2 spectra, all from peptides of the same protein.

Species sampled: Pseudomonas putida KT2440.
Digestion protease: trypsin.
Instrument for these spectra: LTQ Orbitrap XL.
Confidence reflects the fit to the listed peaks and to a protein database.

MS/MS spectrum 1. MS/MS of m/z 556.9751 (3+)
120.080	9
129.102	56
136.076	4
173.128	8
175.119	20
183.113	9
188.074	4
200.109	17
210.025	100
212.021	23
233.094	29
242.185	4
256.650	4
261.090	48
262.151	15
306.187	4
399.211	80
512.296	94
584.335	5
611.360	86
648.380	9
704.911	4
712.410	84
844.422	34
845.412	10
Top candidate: MELKLDNLTVIHSR (confidence 0.99)
Ion assignments:
175.119: y1+
262.151: y2+
399.211: y3+
200.109: y3++
512.296: y4+
256.650: y4++
611.360: y5+
306.187: y5++
712.410: y6+
584.335: y10++
648.380: y11++
704.911: y12++
261.090: b2+
844.422: b7+
233.094: a2+
242.185: int(LK)

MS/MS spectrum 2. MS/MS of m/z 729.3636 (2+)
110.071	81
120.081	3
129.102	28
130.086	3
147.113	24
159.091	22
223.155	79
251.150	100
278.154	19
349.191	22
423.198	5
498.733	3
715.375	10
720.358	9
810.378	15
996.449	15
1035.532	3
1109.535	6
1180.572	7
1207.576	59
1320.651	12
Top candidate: HLGDTGTQWLAMK (confidence 0.99)
Ion assignments:
147.113: y1+
278.154: y2+
349.191: y3+
1035.532: y9+
1207.576: y11+
1320.651: y12+
251.150: b2+
423.198: b4+
810.378: b8+
996.449: b9+
498.733: b9++
1109.535: b10+
1180.572: b11+
129.102: y1-H2O+
130.086: y1-NH3+
223.155: a2+
720.358: p-H2O++
110.071: Imm-H
159.091: Imm-W

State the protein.
Ribosomal RNA small subunit methyltransferase G (rsmG, P0A124).

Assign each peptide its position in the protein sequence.
MELKLDNLTVIHSR (120-133), HLGDTGTQWLAMK (163-175).

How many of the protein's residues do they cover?
27 of 216 residues covered (12%).